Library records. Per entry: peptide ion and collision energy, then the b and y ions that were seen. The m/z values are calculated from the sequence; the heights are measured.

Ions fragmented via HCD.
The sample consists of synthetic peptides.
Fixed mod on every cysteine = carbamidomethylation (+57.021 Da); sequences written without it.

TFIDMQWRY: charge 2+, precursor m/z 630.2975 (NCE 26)
182.081 20 y1
249.123 734 b2
338.182 76 y2
362.207 81 b3
392.184 19 y5^2+
449.697 4 y6^2+
477.234 75 b4
506.239 115 y7^2+
524.262 155 y3
539.761 40 b8^2+
579.774 35 y8^2+
608.275 21 b5
652.320 182 y4
736.333 18 b6
783.361 248 y5
898.388 814 y6
922.413 11 b7
1011.472 999 y7
1078.514 16 b8
1158.540 27 y8

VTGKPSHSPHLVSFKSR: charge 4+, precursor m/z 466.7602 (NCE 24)
175.119 44 y1
201.123 138 b2
242.150 24 b5^2+
262.151 25 y2
312.677 20 y5^2+
325.191 23 y8^3+
354.195 52 b7^2+
357.542 59 y9^3+
386.552 83 y10^3+
390.246 26 y3
397.711 107 b8^2+
432.239 28 y11^3+
487.283 79 y8^2+
493.600 231 y13^3+
514.767 76 b10^2+
535.809 271 y9^2+
555.306 602 y15^3+
571.309 185 b11^2+
588.988 999 y16^3+
624.346 140 y5
723.415 38 y6
739.897 196 y13^2+

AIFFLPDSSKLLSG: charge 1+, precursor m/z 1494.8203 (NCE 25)
332.197 42 b3
479.265 112 b4
592.349 121 b5
691.398 146 y7
903.478 665 y9
978.493 91 b9
1016.562 111 y10
1106.588 231 b10
1163.631 63 y11
1219.672 706 b11
1310.699 97 y12
1332.756 999 b12
1419.788 380 b13

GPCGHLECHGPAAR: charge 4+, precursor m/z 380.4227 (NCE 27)
155.081 200 b2
175.119 97 y1
207.627 344 y4^2+
236.137 185 y5^2+
246.156 82 y2
255.100 34 b5^2+
304.667 123 y6^2+
315.112 41 b3
317.193 413 y3
337.499 36 y9^3+
350.141 190 b9^3+
369.148 45 b10^3+
376.163 44 b7^2+
383.186 226 y10^3+
384.682 160 y7^2+
402.193 204 y11^3+
414.246 744 y4
449.203 175 y8^2+
455.536 999 y12^3+
471.267 785 y5
487.887 156 y13^3+
505.745 277 y9^2+
509.193 71 b5
524.708 82 b9^2+
553.219 29 b10^2+
574.275 128 y10^2+
602.786 72 y11^2+
608.326 95 y6
682.801 61 y12^2+
751.319 12 b7
768.357 54 y7
897.400 30 y8
911.350 37 b8

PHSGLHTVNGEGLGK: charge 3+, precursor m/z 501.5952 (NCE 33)
147.113 773 y1
204.134 852 y2
235.119 999 b2
315.161 383 b6^2+
317.218 357 y3
365.685 314 b7^2+
374.240 257 y4
415.219 154 b8^2+
492.257 633 b5
560.304 327 y6
593.784 391 b12^2+
629.315 208 b6
634.833 869 y13^2+
674.347 714 y7
703.363 587 y14^2+
773.415 391 y8
874.463 457 y9